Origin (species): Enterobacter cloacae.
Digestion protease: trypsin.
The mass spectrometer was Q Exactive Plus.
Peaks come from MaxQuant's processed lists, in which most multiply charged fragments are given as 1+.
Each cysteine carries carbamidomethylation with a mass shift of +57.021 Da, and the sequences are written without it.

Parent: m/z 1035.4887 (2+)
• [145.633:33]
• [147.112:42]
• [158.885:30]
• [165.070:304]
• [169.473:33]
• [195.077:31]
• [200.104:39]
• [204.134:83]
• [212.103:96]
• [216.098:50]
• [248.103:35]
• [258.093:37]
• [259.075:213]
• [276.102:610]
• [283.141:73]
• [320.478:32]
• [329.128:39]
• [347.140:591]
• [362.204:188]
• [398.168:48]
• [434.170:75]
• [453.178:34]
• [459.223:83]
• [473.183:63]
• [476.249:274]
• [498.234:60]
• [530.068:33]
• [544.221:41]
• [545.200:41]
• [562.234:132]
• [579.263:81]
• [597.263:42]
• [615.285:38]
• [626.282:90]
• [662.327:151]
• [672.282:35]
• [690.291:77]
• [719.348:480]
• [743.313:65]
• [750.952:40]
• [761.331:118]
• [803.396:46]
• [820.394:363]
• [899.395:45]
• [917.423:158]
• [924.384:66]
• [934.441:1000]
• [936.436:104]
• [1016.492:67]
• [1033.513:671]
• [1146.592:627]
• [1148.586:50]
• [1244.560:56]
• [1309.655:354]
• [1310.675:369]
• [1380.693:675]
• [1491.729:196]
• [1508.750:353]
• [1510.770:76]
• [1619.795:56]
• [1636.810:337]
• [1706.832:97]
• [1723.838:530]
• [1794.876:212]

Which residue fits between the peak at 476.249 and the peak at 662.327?
The spacing of 186.078 matches tryptophan (W), whose residue mass is 186.079.

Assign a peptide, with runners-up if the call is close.
M(+15.99)QASGAQAYLVNTGWNGTGK
Assignment confidence: very strong

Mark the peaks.
147.112 [y1]; 204.134 [y2]; 362.204 [y4]; 476.249 [y5]; 662.327 [y6]; 719.348 [y7]; 820.394 [y8]; 934.441 [y9]; 1033.513 [y10]; 1146.592 [y11]; 1309.655 [y12]; 1380.693 [y13]; 1508.750 [y14]; 1636.810 [y16]; 1723.838 [y17]; 1794.876 [y18]; 276.102 [b2]; 347.140 [b3]; 434.170 [b4]; 562.234 [b6]; 690.291 [b7]; 761.331 [b8]; 924.384 [b9]; 459.223 [y5-NH3]; 917.423 [y9-NH3]; 1016.492 [y10-NH3]; 1491.729 [y14-NH3]; 1619.795 [y16-NH3]; 1706.832 [y17-NH3]; 212.103 [b2-CH4SO]; 258.093 [b2-H2O]; 259.075 [b2-NH3]; 283.141 [b3-CH4SO]; 329.128 [b3-H2O]; 473.183 [b5-H2O]; 498.234 [b6-CH4SO]; 544.221 [b6-H2O]; 545.200 [b6-NH3]; 672.282 [b7-H2O]; 743.313 [b8-H2O]; 248.103 [a2]; 200.104 [int QA]; 216.098 [int NT]

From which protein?
Phosphoenolpyruvate carboxykinase (ATP) (pckA, A0A411IME6), residues 428 to 447 (not unique: other genes encoding it, 1).

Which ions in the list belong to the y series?
y1, y2, y4, y5, y6, y7, y8, y9, y10, y11, y12, y13, y14, y16, y17 and y18.

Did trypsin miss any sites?
There are none.

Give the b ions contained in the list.
b2, b3, b4, b6, b7, b8 and b9.